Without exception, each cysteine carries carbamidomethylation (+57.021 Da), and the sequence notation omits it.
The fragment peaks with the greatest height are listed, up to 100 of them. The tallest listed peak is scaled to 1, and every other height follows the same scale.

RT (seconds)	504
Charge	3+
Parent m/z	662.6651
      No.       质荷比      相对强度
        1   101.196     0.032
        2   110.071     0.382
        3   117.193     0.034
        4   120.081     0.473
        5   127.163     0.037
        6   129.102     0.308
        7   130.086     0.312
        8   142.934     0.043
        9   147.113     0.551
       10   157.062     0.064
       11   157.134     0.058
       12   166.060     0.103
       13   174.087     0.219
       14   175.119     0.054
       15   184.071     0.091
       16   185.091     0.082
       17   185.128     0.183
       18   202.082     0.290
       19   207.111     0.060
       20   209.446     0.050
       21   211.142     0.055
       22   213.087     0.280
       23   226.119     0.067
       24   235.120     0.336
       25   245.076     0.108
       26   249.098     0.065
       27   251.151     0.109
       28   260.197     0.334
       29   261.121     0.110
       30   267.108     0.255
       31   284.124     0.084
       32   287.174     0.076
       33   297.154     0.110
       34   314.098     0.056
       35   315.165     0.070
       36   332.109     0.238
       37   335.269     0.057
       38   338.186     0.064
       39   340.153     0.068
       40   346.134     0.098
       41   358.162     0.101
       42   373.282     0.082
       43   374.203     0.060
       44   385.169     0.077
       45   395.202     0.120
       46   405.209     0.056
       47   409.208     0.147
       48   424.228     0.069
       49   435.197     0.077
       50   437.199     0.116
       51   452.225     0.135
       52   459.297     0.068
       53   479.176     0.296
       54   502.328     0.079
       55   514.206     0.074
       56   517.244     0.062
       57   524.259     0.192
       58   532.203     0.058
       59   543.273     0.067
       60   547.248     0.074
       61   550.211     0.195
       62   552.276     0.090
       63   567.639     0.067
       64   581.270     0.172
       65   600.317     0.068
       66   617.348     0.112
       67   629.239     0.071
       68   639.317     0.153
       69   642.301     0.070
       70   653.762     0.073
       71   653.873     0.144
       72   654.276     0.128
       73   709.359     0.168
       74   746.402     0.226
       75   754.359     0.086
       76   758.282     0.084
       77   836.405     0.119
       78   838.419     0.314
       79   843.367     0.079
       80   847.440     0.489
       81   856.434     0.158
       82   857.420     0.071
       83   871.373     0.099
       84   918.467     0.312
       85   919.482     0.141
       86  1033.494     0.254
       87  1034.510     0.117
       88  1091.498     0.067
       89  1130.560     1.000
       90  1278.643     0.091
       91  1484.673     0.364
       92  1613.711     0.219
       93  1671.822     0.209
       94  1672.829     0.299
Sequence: NSIHEKFPDATEDELLK (99%)
Calculated mass: 1984.9742 Da | Error: -0.4 ppm | Backbone bonds with an ion: 15 of 16 | Neutral mass: 1984.973 Da
Ion assignments: 1130.560 y10 | 147.113 y1 | 847.440 y7 | 120.081 imm F | 110.071 imm H | 1484.673 b13 | 260.197 y2 | 838.419 b7-H2O | 130.086 y1-NH3 | 918.467 y8 | 129.102 y1-H2O | 1672.829 y14 isotope | 202.082 b2 | 213.087 internal PD | 267.108 internal HE | 1033.494 y9 | 746.402 y6 | 174.087 a2 | 1613.711 b14 | 1671.822 y14 | 581.270 b5 | 709.359 b6 | 856.434 b7 | 639.317 y11^2+ | 452.225 b4 | 395.202 internal HEK | 836.405 y14^2+ | 617.348 y5 | 297.154 b3-H2O | 251.151 internal IH | 245.076 internal ED | 358.162 internal DEL | 184.071 b2-H2O | 284.124 internal PDA | 185.091 internal PD-CO | 373.282 y3 | 502.328 y4 | 435.197 b4-NH3 | 385.169 internal PDAT | 287.174 a3 | 629.239 internal PDATED | 315.165 b3 | 424.228 y7^2+ | 340.153 internal DEL-H2O | 600.317 y5-NH3 | 249.098 internal HE-H2O

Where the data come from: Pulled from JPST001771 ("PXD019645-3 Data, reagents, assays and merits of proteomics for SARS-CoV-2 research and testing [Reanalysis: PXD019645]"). Sample conditions: material: cells. The proteins had been digested by trypsin. The instrument used was Orbitrap Fusion Lumos.